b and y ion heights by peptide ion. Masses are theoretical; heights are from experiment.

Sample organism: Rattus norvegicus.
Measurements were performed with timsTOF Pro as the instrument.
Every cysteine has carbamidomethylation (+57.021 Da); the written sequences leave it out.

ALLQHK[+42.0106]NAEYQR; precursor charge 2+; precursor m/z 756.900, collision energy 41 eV
298.213	999	b3
303.178	378	y2
426.271	261	b4
466.241	389	y3
563.330	372	b5
595.283	349	y4
666.321	273	y5
733.436	302	b6
780.363	186	y6
918.516	314	b8
950.469	314	y7
1087.528	308	y8
1210.621	285	b10
1215.587	366	y9
1338.680	389	b11

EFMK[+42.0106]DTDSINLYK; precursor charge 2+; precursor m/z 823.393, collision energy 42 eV
277.118	389	b2
310.176	618	y2
408.159	375	b3
423.260	347	y3
537.303	680	y4
578.264	368	b4
650.387	763	y5
693.291	451	b5
737.419	999	y6
794.339	506	b6
852.446	576	y7
909.366	160	b7
953.494	513	y8
1068.521	576	y9
1223.525	62	b10
1238.626	409	y10
1369.667	243	y11
1499.672	180	b12

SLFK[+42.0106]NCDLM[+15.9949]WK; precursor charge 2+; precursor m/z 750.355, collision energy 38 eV
201.123	234	b2
333.192	433	y2
348.192	363	b3
480.228	443	y3
518.297	628	b4
593.312	368	y4
632.340	282	b5
708.339	308	y5
792.371	130	b6
868.369	741	y6
907.398	144	b7
982.412	999	y7
1020.482	130	b8
1152.518	453	y8
1167.517	46	b9
1299.586	301	y9
1353.597	53	b10

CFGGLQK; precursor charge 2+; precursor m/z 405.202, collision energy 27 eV
308.106	420	b2
365.128	150	b3
388.255	243	y3
422.149	331	b4
445.277	349	y4
502.298	999	y5
649.367	327	y6

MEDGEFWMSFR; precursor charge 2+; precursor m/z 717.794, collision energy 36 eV
261.090	555	b2
322.187	71	y2
376.117	539	b3
409.219	793	y3
433.139	428	b4
540.260	563	y4
562.181	999	b5
709.250	317	b6
726.339	864	y5
873.408	634	y6
895.329	452	b7
1002.450	412	y7
1026.370	373	b8
1059.472	634	y8
1174.499	626	y9
1303.541	619	y10

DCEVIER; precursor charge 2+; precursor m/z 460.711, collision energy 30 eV
276.065	540	b2
304.162	907	y2
405.107	652	b3
417.246	673	y3
516.314	591	y4
645.357	999	y5

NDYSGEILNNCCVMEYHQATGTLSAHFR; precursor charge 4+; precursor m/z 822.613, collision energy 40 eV
230.077	428	b2
393.140	999	b3
480.173	387	b4
530.283	968	y4
537.194	601	b5
617.315	255	y5
663.339	581	y12(2+)
666.237	133	b6
730.399	550	y6
744.871	693	y13(2+)
779.321	601	b7
874.912	734	y15(2+)
892.405	958	b8
1004.462	724	y17(2+)
1060.553	520	y10
1084.477	938	y18(2+)
1188.612	642	y11
1198.520	785	y20(2+)

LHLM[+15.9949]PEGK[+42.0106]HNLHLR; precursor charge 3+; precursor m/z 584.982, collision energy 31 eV
251.150	478	b2
288.203	134	y2
364.234	250	b3
395.228	214	y6(2+)
425.262	232	y3
480.280	276	y7(2+)
508.791	434	y8(2+)
511.270	410	b4
538.346	284	y4
551.279	212	b9(2+)
573.312	106	y9(2+)
608.301	279	b10(2+)
608.323	217	b5
621.839	999	y10(2+)
652.389	653	y5
664.843	253	b11(2+)
695.356	462	y11(2+)
733.372	150	b12(2+)
737.365	116	b6
751.898	687	y12(2+)
789.448	253	y6
789.914	240	b13(2+)
820.428	129	y13(2+)
959.553	93	y7
964.492	93	b8
1016.575	139	y8
1101.551	165	b9
1145.617	372	y9
1242.670	155	y10